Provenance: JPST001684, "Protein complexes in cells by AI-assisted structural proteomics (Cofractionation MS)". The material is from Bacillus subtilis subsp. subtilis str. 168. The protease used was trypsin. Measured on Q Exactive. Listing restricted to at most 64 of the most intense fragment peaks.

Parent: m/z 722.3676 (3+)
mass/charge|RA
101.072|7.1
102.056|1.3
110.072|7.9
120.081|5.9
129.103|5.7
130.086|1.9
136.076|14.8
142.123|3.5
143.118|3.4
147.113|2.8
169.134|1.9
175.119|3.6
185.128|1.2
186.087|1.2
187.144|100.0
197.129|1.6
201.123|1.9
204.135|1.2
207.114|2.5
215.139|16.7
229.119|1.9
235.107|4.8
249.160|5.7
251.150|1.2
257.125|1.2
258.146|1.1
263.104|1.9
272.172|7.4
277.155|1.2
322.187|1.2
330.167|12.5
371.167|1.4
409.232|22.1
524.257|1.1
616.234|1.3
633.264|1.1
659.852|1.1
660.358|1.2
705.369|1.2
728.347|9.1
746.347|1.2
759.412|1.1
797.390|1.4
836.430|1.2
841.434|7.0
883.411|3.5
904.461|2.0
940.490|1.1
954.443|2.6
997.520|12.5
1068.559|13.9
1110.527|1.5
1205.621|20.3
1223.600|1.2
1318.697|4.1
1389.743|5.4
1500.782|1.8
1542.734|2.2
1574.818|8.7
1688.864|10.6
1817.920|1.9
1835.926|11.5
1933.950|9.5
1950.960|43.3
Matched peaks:
y1+ +R	175.12
y2+ +P	272.17
y3+ +H	409.23
y4+ +D	524.26
y6+ +GF	728.35
y7+ +L	841.43
y8+ +V	940.49
y9+ +G	997.52
y10+ +A	1068.56
y11+ +H	1205.62
y12+ +L	1318.70
y12++	659.85
y13+ +A	1389.74
y14++ +Q	759.41
y15+ +G	1574.82
y16+ +N	1688.86
y17+ +F	1835.93
y18+ +D	1950.96
b2+ +TI	215.14
b3+ +D	330.17
y14-NH3+	1500.78
y16-NH3++	836.43
y17-H2O+	1817.92
y18-NH3+	1933.95
b2-H2O+	197.13
a2+	187.14
internal AL	185.13
internal GQ	186.09
internal ID-CO	201.12
internal ID	229.12
internal DF-CO	235.11
internal LH	251.15
internal GQA	257.13
internal DF	263.10
internal ALH	322.19
internal NGQA	371.17
imm. Q	101.07
imm. H	110.07
imm. F	120.08
y12++ 13C	660.36
Likeliest peptide: TIDFNGQALHAGVLGFDHPR (99%)
Explained intensity: 85%
Bond coverage: 17 of 19
Observed mass: 2164.081 Da
Residues whose order the peaks leave open: T1-I2, G15-F16